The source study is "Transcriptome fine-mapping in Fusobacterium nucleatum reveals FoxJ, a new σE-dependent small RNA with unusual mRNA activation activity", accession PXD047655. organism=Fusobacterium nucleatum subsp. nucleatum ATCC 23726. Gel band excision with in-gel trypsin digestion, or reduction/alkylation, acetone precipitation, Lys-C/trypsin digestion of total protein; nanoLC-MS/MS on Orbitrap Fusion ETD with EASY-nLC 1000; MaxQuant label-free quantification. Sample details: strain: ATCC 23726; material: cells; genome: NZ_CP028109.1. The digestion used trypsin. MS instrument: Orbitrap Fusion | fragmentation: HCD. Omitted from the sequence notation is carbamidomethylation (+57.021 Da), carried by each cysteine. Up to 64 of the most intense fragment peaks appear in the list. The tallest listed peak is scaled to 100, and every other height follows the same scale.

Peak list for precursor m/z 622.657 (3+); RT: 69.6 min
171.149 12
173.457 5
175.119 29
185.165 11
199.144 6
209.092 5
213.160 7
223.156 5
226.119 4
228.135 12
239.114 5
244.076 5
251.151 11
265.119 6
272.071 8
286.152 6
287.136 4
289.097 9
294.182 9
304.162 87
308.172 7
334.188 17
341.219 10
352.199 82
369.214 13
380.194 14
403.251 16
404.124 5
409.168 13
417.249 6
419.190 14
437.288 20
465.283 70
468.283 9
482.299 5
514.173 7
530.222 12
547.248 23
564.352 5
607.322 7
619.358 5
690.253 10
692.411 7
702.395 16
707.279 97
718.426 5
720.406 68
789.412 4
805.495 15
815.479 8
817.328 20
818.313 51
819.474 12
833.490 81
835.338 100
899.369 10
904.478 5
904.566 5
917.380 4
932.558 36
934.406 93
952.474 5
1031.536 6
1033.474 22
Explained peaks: y1 = 175.119 | y2 = 304.162 | y3 = 419.190 | y4 = 547.248 | y5 = 707.279 | y6 = 835.338 | y7 = 934.406 | y8 = 1033.474 | b3 = 352.199 | b4 = 465.283 | b7 = 720.406 | b8 = 833.490 | b8++ = 417.249 | b9 = 932.558 | y2-H2O = 286.152 | y2-NH3 = 287.136 | y4-NH3 = 530.222 | y4-H2O++ = 265.119 | y5-NH3 = 690.253 | y6-H2O = 817.328 | y6-NH3 = 818.313 | y6-H2O++ = 409.168 | y7-NH3 = 917.380 | b3-H2O = 334.188 | b7-H2O = 702.395 | b8-H2O = 815.479 | a4 = 437.288 | a7 = 692.411 | a8 = 805.495 | a9 = 904.566 | int(VV-CO) = 171.149 | int(IV-CO) = 185.165 | int(VV) = 199.144 | int(IV) = 213.160 | int(HL-CO) = 223.156 | int(VQ) = 228.135 | int(TH) = 239.114 | int(HL) = 251.151 | int(QC) = 289.097 | int(LPTG) = 369.214 | int(CQD) = 404.124 | int(PTGIV) = 468.283
ID: ITHLPTGIVVQCQDER - 99%
PTMs: only the fixed ones
Formula: C79H132N24O26S
Intensity explained: 88%
Bonds covered: 11 of 15
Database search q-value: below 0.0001
Source protein: Peptide chain release factor 1 (prfA, Q8R5W0)
Position in protein: 253-268
Precursor neutral mass: 1864.949 Da
Stretches of unproven order: I1-H3, P5-G7